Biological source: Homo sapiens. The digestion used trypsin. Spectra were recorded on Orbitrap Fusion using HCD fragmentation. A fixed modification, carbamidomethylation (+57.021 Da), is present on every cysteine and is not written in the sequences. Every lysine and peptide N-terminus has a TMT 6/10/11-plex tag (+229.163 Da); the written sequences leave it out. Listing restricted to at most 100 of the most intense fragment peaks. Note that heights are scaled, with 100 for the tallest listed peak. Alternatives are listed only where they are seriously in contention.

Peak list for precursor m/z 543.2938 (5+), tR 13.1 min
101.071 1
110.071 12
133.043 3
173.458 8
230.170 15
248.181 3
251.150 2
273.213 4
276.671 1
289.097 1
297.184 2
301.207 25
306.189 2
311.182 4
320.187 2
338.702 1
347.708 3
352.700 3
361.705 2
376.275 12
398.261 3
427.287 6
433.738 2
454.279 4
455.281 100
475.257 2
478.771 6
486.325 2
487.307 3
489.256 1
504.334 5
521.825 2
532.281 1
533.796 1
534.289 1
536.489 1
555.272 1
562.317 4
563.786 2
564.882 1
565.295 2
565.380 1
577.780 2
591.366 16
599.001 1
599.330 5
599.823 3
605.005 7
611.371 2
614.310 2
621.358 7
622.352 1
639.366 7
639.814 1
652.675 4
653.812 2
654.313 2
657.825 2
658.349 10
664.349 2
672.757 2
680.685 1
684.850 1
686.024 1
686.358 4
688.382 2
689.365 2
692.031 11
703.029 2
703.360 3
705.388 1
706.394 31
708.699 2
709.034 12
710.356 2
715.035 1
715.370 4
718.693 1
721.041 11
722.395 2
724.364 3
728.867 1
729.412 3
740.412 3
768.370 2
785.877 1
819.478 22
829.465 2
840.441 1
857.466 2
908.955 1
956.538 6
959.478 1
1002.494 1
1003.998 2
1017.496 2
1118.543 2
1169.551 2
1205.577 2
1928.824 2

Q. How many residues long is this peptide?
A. Residue count: 18.

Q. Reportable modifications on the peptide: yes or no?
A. No modifications to list.

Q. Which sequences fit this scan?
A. APGPSTCQKENQHLDSQK
P(correct): 0.99
Alternatives: none

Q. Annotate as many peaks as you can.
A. imm. Q (101.071), imm. H (110.071), imm. C(cam) (133.043), tag ion (230.170), int(HL) (251.150), a1 (273.213), int(CQ) (289.097), b1 (301.207), y1 (376.275), b2 (398.261), a3 (427.287), b3 (455.281), y6++ (478.771), y2-H2O (486.325), y2-NH3 (487.307), y2 (504.334), y7-H2O++ (533.796), y7-NH3++ (534.289), y10+++ (562.317), y3 (591.366), y8++ (599.823), y11+++ (605.005), a5 (611.371), b5-H2O (621.358), b5 (639.366), y12+++ (658.349), y9++ (664.349), y4-H2O (688.382), y4-NH3 (689.365), y13+++ (692.031), y4 (706.394), y14+++ (721.041), int(QKEN) (729.412), b6 (740.412), y5 (819.478), y6 (956.538)

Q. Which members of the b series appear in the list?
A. b1, b2, b3, b5 and b6.